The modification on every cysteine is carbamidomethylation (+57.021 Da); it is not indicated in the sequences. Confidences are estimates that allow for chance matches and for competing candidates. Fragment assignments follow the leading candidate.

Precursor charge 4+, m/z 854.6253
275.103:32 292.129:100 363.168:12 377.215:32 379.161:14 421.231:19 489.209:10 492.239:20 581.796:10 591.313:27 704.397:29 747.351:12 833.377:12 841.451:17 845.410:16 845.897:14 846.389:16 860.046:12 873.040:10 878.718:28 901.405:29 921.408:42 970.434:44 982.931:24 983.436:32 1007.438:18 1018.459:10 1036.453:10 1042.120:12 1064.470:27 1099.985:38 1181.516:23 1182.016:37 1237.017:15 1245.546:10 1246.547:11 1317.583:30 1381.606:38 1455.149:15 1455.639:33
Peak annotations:
377.215 → y3
492.239 → y4
591.313 → y5
704.397 → y6
841.451 → y7
421.231 → y7 2+
581.796 → y10 2+
901.405 → y15 2+
982.931 → y16 2+
1064.470 → y17 2+
1099.985 → y18 2+
1181.516 → y19 2+
1245.546 → y20 2+
1317.583 → y22 2+
878.718 → y22 3+
1381.606 → y24 2+
921.408 → y24 3+
1455.149 → y25 2+
970.434 → y25 3+
1042.120 → y27 3+
292.129 → b2
379.161 → b3
1237.017 → y20-NH3 2+
275.103 → b2-NH3
489.209 → b4-H2O
1036.453 → b10-H2O
363.168 → int(SQF)
983.436 → y16 2+ M+1
1182.016 → y19 2+ M+1
1455.639 → y25 2+ M+1
Proposed peptides:
1. YQSQFGAGSQYAYYHEEDESSFHLVDTTR: 99%
Mods: none; Formula: C151H207N39O53; Theoretical neutral mass: 3414.4701 Da; Matched intensity: 86%; Bonds covered: 17 of 28; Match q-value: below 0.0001; Taxon: Nezara viridula; Residues the ladder does not order: Y1-Q2, G6-A7, G8-S9, H15-E19, S20-F22, T27-R29

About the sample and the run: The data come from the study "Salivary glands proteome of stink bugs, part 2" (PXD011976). Organism: Nezara viridula. Recorded for this sample: material: salivary glands; sex and stage: mature female; extract: soluble protein extract, trypsin digest. The peptides result from digestion with trypsin. Mass spectrometer: Q Exactive Plus.